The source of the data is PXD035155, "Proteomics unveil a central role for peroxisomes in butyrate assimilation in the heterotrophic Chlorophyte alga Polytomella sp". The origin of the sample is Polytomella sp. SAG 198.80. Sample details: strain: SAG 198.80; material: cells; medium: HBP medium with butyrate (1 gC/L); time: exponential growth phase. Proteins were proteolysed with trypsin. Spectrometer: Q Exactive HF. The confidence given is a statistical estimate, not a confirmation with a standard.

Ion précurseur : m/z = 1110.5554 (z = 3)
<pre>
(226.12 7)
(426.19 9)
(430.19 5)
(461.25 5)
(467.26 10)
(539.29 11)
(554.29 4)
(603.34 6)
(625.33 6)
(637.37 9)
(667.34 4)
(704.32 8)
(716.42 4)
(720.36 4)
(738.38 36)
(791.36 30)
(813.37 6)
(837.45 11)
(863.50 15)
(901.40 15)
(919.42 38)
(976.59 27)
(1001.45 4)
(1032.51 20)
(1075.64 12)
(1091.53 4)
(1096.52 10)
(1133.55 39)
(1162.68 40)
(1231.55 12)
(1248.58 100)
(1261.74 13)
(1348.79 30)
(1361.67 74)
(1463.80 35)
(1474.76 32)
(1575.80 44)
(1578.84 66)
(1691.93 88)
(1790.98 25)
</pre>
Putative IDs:
- (+42.01)-ASPQLQAVITSPENFETLIDTLQSQDNTAR, probability 0.99
Theoretical neutral mass: 3328.6423 Da
Precursor error: +0.6 ppm
Backbone bonds with an ion: 16 of 29
Protein match: TOG domain-containing protein (PPAR00522_LOCUS16125, A0A7S0VCH6)
Location: 2-31
Stretches of unproven order: A1-Q4, I9-S11, P12-E16, Q25-D26, N27-R30
Matched peaks:
<pre>
(226.12 7) int. PQ
(426.19 9) b4
(430.19 5) n/a
(461.25 5) y4
(467.26 10) int. PQLQ
(539.29 11) b5
(554.29 4) n/a
(603.34 6) n/a
(625.33 6) n/a
(637.37 9) int. PQLQAV
(667.34 4) b6
(704.32 8) y6
(716.42 4) n/a
(720.36 4) b7-H2O
(738.38 36) b7
(791.36 30) y7
(813.37 6) n/a
(837.45 11) b8
(863.50 15) n/a
(901.40 15) y8-H2O
(919.42 38) y8
(976.59 27) n/a
(1001.45 4) n/a
(1032.51 20) y9
(1075.64 12) n/a
(1091.53 4) n/a
(1096.52 10) y19(2+)
(1133.55 39) y10
(1162.68 40) n/a
(1231.55 12) y11-NH3
(1248.58 100) y11
(1261.74 13) n/a
(1348.79 30) n/a
(1361.67 74) y12
(1463.80 35) n/a
(1474.76 32) y13
(1575.80 44) y14
(1578.84 66) n/a
(1691.93 88) n/a
(1790.98 25) n/a
</pre>
Probably mixed in: NVSEVLDDSVSVLFLTDIVR/2 at m/z 1110.59, with 430.19 -> b4; 603.34 -> y5; 716.42 -> y6; 863.50 -> y7; 976.59 -> y8; 1162.68 -> y10; 1261.74 -> y11; 1348.79 -> y12; 1578.84 -> y14